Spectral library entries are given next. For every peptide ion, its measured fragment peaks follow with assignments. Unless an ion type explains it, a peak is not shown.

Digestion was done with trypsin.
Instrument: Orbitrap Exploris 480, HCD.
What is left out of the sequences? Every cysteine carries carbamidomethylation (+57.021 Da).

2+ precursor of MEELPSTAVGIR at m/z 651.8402
'175.119' '33' y1
'185.091' '10' internal PS
'215.138' '24' internal EL-CO
'233.095' '191' a2
'243.079' '12' b2-H2O
'243.134' '14' internal EL
'259.092' '62' internal EE
'261.090' '392' b2
'345.224' '25' y3
'354.165' '17' internal EEL-H2O
'357.176' '15' internal PSTA
'362.136' '20' a3
'372.121' '12' b3-H2O
'372.177' '28' internal EEL
'390.133' '358' b3
'400.734' '62' y8(2+)
'444.293' '13' y4
'456.248' '10' internal PSTAV
'475.222' '20' a4
'503.218' '17' b4
'515.332' '31' y5
'616.379' '31' y6
'703.410' '74' y7
'782.457' '22' y8-H2O
'800.462' '1000' y8
'913.546' '109' y9
'1024.582' '14' y10-H2O
'1042.587' '136' y10
'1171.640' '23' y11
ID confidence: 0.99

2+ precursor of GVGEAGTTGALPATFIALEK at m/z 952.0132
'120.081' '61' Imm-F
'129.102' '231' a2
'147.113' '70' y1
'157.097' '118' b2
'159.077' '58' internal GT
'187.072' '234' internal GE
'201.088' '48' internal EA
'214.118' '162' b3
'230.114' '55' internal AGT
'258.109' '206' internal GEA
'258.145' '65' y2-H2O
'270.146' '59' internal PAT
'276.156' '64' y2
'315.130' '99' internal GEAG
'315.168' '66' a4
'343.158' '82' b4
'386.204' '95' a5
'389.239' '91' y3
'396.186' '65' b5-H2O
'414.197' '58' b5
'417.215' '71' internal PATF
'443.227' '59' a6
'453.207' '49' b6-H2O
'460.278' '183' y4
'471.220' '48' b6
'530.296' '95' internal PATFI
'554.256' '127' b7-H2O
'573.363' '115' y5
'601.335' '171' internal PATFIA
'655.306' '79' b8-H2O
'712.332' '41' b9-H2O
'720.429' '88' y6
'783.364' '66' b10-H2O
'821.476' '98' y7
'892.510' '42' y8
'896.449' '67' b11-H2O
'989.566' '1000' y9
'1102.650' '265' y10
'1173.688' '124' y11
'1230.710' '370' y12
'1331.756' '264' y13
'1432.793' '100' y14
'1489.827' '236' y15
'1560.863' '93' y16
'1561.863' '102' y16 isotope
ID confidence: 0.99